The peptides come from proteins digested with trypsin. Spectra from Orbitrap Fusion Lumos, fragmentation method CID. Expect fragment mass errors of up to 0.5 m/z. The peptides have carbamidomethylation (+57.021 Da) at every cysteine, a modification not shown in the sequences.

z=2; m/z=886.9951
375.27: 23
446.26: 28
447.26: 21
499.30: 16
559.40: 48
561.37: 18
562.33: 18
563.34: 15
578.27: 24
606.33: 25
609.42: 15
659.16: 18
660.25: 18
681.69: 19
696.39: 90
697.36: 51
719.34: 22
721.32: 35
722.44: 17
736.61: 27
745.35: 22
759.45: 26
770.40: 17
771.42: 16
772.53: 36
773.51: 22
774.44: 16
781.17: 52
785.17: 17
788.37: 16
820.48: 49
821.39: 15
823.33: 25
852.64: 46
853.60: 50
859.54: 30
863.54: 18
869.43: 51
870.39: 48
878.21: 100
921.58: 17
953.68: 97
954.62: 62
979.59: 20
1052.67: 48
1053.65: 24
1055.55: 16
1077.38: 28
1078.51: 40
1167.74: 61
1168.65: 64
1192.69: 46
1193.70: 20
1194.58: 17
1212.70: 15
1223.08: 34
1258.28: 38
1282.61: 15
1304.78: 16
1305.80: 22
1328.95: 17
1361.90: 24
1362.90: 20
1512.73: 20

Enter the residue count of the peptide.
17 residues.

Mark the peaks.
- y3, 375.27
- y4, 446.26
- y5, 559.40
- y6, 696.39
- y8, 852.64
- y9, 953.68
- y10, 1052.67
- y11, 1167.74
- y12, 1304.78
- y13, 1361.90
- y13++, 681.69
- y14++, 745.35
- y15++, 781.17
- b6, 606.33
- b7, 721.32
- b8, 820.48
- b9, 921.58
- a6, 578.27
- parent-H2O++, 878.21
- y6 isotope, 697.36
- b7 isotope, 722.44
- b8 isotope, 821.39
- y9 isotope, 954.62
- y10 isotope, 1053.65
- y13 isotope, 1362.90

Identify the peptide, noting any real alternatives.
LVAQGHDVTGVHLALSR
Est. probability: 99%